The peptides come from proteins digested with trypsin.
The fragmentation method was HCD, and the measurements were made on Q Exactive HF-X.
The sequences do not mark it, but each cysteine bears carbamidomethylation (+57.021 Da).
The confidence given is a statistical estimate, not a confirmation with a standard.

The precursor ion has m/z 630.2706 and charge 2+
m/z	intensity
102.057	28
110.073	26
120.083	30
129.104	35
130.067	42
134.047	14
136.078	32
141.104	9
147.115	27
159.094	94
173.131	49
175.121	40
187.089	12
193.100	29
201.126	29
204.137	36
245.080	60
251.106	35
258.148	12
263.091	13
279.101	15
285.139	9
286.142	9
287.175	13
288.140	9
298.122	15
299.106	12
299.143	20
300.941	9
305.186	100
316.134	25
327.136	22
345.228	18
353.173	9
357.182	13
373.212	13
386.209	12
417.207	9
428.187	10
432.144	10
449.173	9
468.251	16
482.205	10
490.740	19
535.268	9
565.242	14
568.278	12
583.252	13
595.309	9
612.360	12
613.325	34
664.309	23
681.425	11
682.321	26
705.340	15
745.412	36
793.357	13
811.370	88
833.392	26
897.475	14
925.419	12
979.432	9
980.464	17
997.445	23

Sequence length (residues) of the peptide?
Peptide length = 10 residues.

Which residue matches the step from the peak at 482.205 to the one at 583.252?
It works out to 101.047, which fits threonine (T) (residue mass 101.048).

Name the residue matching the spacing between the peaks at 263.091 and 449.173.
Measured gap 186.082 versus residue mass 186.079: a match to tryptophan (W).

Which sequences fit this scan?
HSQETVEWED
Confidence in the match: 0.99

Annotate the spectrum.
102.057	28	imm. E
110.073	26	imm. H
120.083	30	?
129.104	35	?
130.067	42	?
134.047	14	y1
136.078	32	?
141.104	9	?
147.115	27	?
159.094	94	imm. W
173.131	49	?
175.121	40	?
187.089	12	?
193.100	29	?
201.126	29	?
204.137	36	?
245.080	60	y2-H2O
251.106	35	?
258.148	12	?
263.091	13	y2
279.101	15	?
285.139	9	?
286.142	9	?
287.175	13	?
288.140	9	?
298.122	15	?
299.106	12	?
299.143	20	?
300.941	9	?
305.186	100	?
316.134	25	?
327.136	22	?
345.228	18	?
353.173	9	?
357.182	13	?
373.212	13	?
386.209	12	?
417.207	9	?
428.187	10	?
432.144	10	?
449.173	9	y3
468.251	16	?
482.205	10	b4
490.740	19	?
535.268	9	?
565.242	14	b5-H2O
568.278	12	?
583.252	13	b5
595.309	9	?
612.360	12	?
613.325	34	?
664.309	23	b6-H2O
681.425	11	?
682.321	26	b6
705.340	15	?
745.412	36	?
793.357	13	b7-H2O
811.370	88	b7
833.392	26	?
897.475	14	?
925.419	12	?
979.432	9	b8-H2O
980.464	17	?
997.445	23	b8

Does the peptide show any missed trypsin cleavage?
None were missed.

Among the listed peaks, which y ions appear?
y1, y2 and y3.

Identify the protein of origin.
Large ribosomal subunit protein bL31B (rpmE2, A0AAW9JW86, Carnobacterium maltaromaticum), residues 30 to 39.